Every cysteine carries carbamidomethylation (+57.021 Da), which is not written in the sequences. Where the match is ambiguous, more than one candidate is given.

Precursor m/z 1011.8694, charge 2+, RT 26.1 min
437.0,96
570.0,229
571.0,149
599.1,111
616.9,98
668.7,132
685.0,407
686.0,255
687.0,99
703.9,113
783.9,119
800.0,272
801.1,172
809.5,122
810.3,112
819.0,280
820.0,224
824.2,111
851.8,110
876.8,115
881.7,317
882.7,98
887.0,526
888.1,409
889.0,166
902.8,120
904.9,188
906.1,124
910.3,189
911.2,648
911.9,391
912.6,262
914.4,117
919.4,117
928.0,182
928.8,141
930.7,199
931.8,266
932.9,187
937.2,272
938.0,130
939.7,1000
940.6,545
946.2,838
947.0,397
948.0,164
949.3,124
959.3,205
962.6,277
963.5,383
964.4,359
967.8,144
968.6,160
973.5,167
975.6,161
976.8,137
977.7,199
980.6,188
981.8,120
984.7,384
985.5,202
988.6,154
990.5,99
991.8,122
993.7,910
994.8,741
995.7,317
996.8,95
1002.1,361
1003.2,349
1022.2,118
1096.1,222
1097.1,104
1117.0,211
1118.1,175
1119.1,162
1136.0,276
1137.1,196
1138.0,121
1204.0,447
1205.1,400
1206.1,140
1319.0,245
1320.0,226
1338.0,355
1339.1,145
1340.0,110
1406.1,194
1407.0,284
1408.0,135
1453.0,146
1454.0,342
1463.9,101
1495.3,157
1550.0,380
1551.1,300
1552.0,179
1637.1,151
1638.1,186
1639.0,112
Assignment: SGGPSSSGSDSDDSDDGHDEL
Assignment confidence: 0.85
Also possible: something unlisted, 0.15
Molecular formula: C75H111N23O43
Error: +1.8 ppm
Bonds covered: 12 of 20
Explained peaks: 570.0 y5, 685.0 y6, 800.0 y7, 887.0 y8, 1002.1 y9, 1117.0 y10, 1204.0 y11, 1406.1 y13, 911.2 y18²⁺, 939.7 y19²⁺, 616.9 b8, 1136.0 b13, 1338.0 b15, 881.7 b19²⁺, 946.2 b20²⁺, 599.1 b8-H2O, 703.9 b9 or y13²⁺, 819.0 b10 or y16²⁺, 1137.1 b13+i, 1205.1 y11+i, 1339.1 b15+i

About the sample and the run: For digestion, trypsin was used. The fragments were produced by CID. Fragments were measured at unit resolution, so match them within 0.5 m/z.